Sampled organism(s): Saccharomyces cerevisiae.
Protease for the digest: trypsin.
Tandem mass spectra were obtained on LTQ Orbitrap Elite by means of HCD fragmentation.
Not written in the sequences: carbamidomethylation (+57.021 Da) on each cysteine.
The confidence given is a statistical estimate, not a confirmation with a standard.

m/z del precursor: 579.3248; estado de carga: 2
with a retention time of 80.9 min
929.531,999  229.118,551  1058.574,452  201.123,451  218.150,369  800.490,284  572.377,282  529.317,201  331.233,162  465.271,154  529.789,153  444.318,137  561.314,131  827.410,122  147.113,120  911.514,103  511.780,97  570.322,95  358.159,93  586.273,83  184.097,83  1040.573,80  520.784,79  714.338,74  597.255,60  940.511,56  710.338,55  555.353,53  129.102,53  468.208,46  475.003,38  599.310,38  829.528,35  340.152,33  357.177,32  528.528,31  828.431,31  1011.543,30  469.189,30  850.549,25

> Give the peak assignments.
y1-H2O+ (129.102) | y1+ (147.113) | a2+ (201.123) | y2+ (218.150) | b2+ (229.118) | y3+ (331.233) | b3-H2O+ (340.152) | internal K(+100.02)Q (357.177) | b3+ (358.159) | y4+ (444.318) | y7++ (465.271) | y8-H2O++ (520.784) | y8++ (529.789) | y5-NH3+ (555.353) | precursor-H2O++ (570.322) | y5+ (572.377) | b4+ (586.273) | b5+ (714.338) | y6+ (800.490) | b6+ (827.410) | y7-H2O+ (911.514) | y7+ (929.531) | b7+ (940.511) | b8+ (1011.543) | y8-H2O+ (1040.573) | y8+ (1058.574)

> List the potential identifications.
VEEK(+100.02)QLLAK - 99%